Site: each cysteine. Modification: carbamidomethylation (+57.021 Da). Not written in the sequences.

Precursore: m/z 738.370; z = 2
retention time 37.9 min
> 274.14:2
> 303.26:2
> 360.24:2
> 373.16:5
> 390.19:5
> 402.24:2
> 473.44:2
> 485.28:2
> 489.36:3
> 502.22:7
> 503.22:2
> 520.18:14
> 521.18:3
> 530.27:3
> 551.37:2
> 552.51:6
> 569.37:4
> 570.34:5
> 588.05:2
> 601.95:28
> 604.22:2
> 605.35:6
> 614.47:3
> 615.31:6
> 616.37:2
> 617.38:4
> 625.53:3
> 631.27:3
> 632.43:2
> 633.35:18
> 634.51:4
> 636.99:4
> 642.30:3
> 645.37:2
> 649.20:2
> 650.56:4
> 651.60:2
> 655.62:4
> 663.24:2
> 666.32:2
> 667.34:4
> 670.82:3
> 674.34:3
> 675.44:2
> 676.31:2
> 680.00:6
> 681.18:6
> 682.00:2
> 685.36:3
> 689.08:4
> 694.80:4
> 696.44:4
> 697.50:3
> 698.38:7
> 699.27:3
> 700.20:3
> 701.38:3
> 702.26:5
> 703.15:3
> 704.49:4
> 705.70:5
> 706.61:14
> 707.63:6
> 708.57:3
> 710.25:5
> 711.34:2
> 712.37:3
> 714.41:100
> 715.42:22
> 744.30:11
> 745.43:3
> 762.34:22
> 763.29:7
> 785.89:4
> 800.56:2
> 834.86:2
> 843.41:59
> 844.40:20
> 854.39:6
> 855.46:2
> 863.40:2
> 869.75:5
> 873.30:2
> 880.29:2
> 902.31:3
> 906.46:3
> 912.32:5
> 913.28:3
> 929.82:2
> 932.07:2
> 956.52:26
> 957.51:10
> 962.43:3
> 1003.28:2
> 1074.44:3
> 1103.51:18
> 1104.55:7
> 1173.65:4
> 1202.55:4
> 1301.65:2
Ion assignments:
- y2+ +QR, 303.26
- y3+ +V, 402.24
- y5+ +GA, 530.27
- y6+ +S, 617.38
- y7+ +P, 714.41
- y8+ +E, 843.41
- y9+ +I, 956.52
- y10+ +M[Oxidation], 1103.51
- y11+ +V, 1202.55
- y11++, 601.95
- b2+ +SW, 274.14
- b3+ +V, 373.16
- b4+ +M[Oxidation], 520.18
- b5+ +I, 633.35
- b6+ +E, 762.34
- b10+, 1074.44
- b11+ +V, 1173.65
- b12+ +Q, 1301.65
- y7-H2O+, 696.44
- b4-H2O+, 502.22
- b5-H2O+, 615.31
- b6-H2O+, 744.30
- a5+, 605.35
- b4-H2O+ iso1, 503.22
- b4+ iso1, 521.18
- b5-H2O+ iso1, 616.37
- b5+ iso1, 634.51
- y7+ iso1, 715.42
- b6-H2O+ iso1, 745.43
- b6+ iso1, 763.29
- y8+ iso1, 844.40
- y9+ iso1, 957.51
- y10+ iso1, 1104.55
Likeliest peptide: SWVM[Oxidation]IEPSGAVQR, probability 0.99
Mods: oxidation on M4
Calculated mass: 1474.7238 Da
Matched intensity: 65%
Bonds covered: 10 of 12
Protein: Matrix-remodeling-associated protein 5 (MXRA5, Q9NR99)
Residues: 475-487
Precursor neutral mass: 1474.725 Da

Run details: The specimen is from Homo sapiens. The sample: strain: endometrial stromal cells from menstrual blood; material: conditioned medium (secretome); treatment: sublethal H2O2 oxidative stress (senescent); time: 7 days after oxidative stress; medium: serum-free DMEM/F12, 16 h conditioning. Enzyme used for proteolysis: trypsin. Spectra were acquired on LTQ Orbitrap Velos. The fragment scans are low resolution (about ±0.5 m/z).